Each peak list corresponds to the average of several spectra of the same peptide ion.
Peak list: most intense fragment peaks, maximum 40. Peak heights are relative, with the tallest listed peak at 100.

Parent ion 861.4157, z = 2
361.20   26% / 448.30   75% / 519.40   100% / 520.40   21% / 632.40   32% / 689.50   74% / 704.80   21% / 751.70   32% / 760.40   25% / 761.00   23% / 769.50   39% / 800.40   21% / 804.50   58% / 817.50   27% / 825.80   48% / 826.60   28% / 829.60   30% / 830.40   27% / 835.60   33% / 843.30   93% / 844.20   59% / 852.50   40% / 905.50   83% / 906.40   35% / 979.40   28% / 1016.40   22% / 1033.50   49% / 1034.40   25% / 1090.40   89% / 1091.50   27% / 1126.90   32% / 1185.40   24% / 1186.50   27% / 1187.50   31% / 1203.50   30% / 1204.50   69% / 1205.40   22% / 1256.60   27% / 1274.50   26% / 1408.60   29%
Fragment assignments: 361.20 [y(2) +WR]; 448.30 [y(3) +S]; 519.40 [y(4) +A]; 804.50 [y(7) +DGL]; 905.50 [y(8) +T]; 1204.50 [y(11) +NGQ]; 1408.60 [y(13) +GF]; 704.80 [y(13)²⁺]; 769.50 [y(14)²⁺ +E]; 825.80 [y(15)²⁺ +L]; 817.50 [b(8)]; 1203.50 [b(12)]; 1274.50 [b(13) +A]; 760.40 [y(14)-H2O²⁺]; 800.40 [b(8)-NH3]; 1185.40 [b(12)-H2O]; 1256.60 [b(13)-H2O]; 632.40 [y(5) or b(6)]; 689.50 [y(6) or b(7)]; 1016.40 [b(10)-NH3 or y(9)-NH3]; 1033.50 [y(9) or b(10)]; 1090.40 [y(10) or b(11)]; 1186.50 [b(12)-NH3 or y(11)-H2O]; 852.50 [parent-H2O²⁺]; 520.40 [y(4) iso1]; 906.40 [y(8) iso1]; 1205.40 [y(11) iso1]
Shortlist:
#1 ALEGFNGQTDGLASWR | 0.99
Modified residues: none | Elemental formula: C75H112N22O25 | Calculated mass: 1720.8169 Da | Matched intensity: 71% | Taxon: Schizosaccharomyces pombe | Order taken from the database: G4-F5, N6-Q8, D10-L12, W15-R16

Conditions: Organism(s): Schizosaccharomyces pombe. Fragmentation method: CID. Low-resolution MS/MS; allow 0.5 m/z on fragment masses.